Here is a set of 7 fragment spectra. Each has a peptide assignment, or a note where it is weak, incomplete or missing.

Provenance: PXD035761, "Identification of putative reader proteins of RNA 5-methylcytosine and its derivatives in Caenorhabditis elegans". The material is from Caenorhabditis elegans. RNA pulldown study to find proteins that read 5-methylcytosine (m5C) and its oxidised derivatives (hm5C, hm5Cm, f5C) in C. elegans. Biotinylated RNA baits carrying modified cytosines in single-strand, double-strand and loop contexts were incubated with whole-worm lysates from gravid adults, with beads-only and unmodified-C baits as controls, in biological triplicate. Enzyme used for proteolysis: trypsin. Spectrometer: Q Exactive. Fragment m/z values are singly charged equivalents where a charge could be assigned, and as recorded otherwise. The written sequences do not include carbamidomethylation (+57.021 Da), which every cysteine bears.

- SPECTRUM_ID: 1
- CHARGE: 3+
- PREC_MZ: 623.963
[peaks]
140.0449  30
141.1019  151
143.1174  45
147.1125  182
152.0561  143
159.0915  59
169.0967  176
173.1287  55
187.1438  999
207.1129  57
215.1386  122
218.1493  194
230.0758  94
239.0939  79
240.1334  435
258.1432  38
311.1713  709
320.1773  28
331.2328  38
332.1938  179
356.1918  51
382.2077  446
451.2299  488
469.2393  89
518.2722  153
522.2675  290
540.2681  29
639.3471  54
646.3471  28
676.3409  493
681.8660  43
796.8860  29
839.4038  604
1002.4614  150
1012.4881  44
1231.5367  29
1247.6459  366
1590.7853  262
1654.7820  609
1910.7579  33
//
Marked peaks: 311.17: b4; 839.40: y7; 676.34: y6; 451.23: b6-H2O; 382.21: b5; 240.13: b3; 522.27: b7-H2O; 147.11: y1; 332.19: y3; 169.10: b2; 518.27: y4; 141.10: a2; 1002.46: y8; 230.08: int. ND; 469.24: b6; 159.09: W immonium; 639.35: b8; 258.14: y2-NH3; 1231.54: y10
Possible peptides:
1. [Delta:H(2)C(2)]-AAAAASAVNDYYGTWGQK, fairly high
Share of listed intensity explained: 59%

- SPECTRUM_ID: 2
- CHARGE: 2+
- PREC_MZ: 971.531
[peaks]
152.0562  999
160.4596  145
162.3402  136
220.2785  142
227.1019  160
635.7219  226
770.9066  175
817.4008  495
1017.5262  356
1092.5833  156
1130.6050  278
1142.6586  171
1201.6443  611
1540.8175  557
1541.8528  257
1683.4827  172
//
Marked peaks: 1201.64: y11; 1540.82: y14; 817.40: y7; 1017.53: y9; 1130.61: y10; 770.91: y14(2+); 227.10: int. PE
Possible peptides:
1. VSTLPEIAISIPEDLSTR as its M+1 isotope, fairly high
Share of listed intensity explained: 52%

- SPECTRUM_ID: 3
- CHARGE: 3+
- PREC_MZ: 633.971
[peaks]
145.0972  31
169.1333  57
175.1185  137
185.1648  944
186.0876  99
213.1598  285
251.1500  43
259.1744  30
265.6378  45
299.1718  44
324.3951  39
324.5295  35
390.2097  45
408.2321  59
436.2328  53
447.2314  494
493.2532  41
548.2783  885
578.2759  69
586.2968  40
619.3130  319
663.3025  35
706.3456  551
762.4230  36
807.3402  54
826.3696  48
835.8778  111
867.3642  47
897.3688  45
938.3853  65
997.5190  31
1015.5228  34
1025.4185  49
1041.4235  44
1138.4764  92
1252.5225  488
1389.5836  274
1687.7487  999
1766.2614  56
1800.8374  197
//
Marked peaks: no assignments
Possible peptides: no confident match

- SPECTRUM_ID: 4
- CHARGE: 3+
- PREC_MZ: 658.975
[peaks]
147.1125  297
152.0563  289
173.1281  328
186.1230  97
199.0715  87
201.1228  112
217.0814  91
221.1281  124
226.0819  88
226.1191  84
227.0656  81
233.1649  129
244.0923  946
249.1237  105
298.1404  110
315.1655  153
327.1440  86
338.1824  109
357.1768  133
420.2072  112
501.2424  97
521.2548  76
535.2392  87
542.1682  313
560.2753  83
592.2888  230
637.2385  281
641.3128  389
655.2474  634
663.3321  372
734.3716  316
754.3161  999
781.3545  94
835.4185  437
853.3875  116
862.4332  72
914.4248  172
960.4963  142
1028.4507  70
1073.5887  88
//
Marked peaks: 754.32: b6; 655.25: b5; 835.42: y9; 663.33: y7; 734.37: y8; 542.17: b4; 147.11: y1; 637.24: b5-H2O; 592.29: y6; 315.17: y3-H2O; 853.39: b7; 420.21: y4; 217.08: int. DT; 199.07: int. DT-H2O; 535.24: b9(2+); 521.25: y5
Possible peptides:
1. [Formyl]-CHDTLVVDTATAAATSGEK, medium
2. CHDT[Formyl]LVVDTATAAATSGEK, very low

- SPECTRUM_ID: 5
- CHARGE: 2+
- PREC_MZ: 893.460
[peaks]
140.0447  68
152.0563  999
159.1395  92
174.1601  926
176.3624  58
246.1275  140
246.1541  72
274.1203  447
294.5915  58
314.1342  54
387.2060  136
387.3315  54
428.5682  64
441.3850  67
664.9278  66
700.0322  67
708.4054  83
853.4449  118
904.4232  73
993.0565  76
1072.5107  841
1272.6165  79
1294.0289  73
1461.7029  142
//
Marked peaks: 1072.51: y10; 274.12: b2; 246.13: a2; 387.21: b3; 904.42: y8; 314.13: int. PTD
Possible peptides:
1. CIIINVPAPTDEDVTK as its M+1 isotope, fairly high
Share of listed intensity explained: 35%

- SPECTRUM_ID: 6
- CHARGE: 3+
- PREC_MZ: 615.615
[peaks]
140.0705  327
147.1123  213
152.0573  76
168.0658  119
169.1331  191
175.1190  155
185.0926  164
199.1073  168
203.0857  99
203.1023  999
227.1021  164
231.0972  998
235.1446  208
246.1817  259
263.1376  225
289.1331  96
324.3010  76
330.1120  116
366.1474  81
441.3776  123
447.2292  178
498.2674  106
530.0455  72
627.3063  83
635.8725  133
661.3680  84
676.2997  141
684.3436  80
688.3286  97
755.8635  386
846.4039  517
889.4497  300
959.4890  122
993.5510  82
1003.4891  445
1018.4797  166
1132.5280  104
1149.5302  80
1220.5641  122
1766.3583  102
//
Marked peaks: 203.10: a2; 231.10: b2; 889.45: y7; 246.18: y2; 263.14: int. VY; 147.11: y1; 235.14: int. VY-CO; 1018.48: y8; 676.30: y11(2+); 1220.56: y10; 498.27: y4; 203.09: int. MA; 627.31: y5; 366.15: int. YMA; 1149.53: y9
Possible peptides:
1. TEVYMAMEYVEHDVK as its M+1 isotope, high
Share of listed intensity explained: 49%

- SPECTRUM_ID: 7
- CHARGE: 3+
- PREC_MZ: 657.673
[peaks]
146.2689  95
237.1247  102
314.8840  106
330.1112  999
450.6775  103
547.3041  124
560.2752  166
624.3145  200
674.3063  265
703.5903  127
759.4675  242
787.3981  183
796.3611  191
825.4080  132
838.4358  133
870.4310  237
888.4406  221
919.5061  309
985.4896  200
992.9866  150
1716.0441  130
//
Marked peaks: 919.51: y8; 674.31: b6; 759.47: y7; 870.43: b8-H2O; 888.44: b8; 787.40: b7
Possible peptides:
1. RSDDTVLTYCTTGVLLR as its M+1 isotope, fairly high
Share of listed intensity explained: 33%